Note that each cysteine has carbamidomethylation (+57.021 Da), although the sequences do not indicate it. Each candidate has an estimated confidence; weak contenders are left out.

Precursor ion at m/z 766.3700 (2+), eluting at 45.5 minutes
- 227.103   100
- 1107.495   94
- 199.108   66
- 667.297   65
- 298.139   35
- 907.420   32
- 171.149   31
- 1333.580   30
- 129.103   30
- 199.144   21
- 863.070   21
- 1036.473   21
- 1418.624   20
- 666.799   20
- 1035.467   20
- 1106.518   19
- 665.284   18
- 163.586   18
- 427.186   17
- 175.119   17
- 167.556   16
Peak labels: 171.149 is a2 | 175.119 is y1 | 199.108 is internal PE-CO | 199.144 is b2 | 227.103 is internal PE | 298.139 is internal PEA | 665.284 is y5 | 667.297 is y11^2 | 907.420 is y7 | 1036.473 is y8 | 1107.495 is y9 | 1333.580 is y11
Match: VVPEAELQ(deam)EETMR
Confidence in the match: high, 95%
Modifications: deamidation on Q8; Elemental formula: C64H106N16O25S; Precursor mass error: +1.2 ppm; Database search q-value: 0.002; Source protein: Enoyl-CoA hydratase domain-containing protein 3, mitochondrial (ECHDC3, Q96DC8); Location: 223-235; Species: Homo sapiens; Precursor neutral mass: 1530.725 Da

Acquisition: The specimen is from Homo sapiens. Recorded for this sample: run type: fraction series; material: kidney cortex biopsy, pooled; fraction: gel slice 18. The proteins had been digested by trypsin. For these measurements the instrument was Q Exactive HF.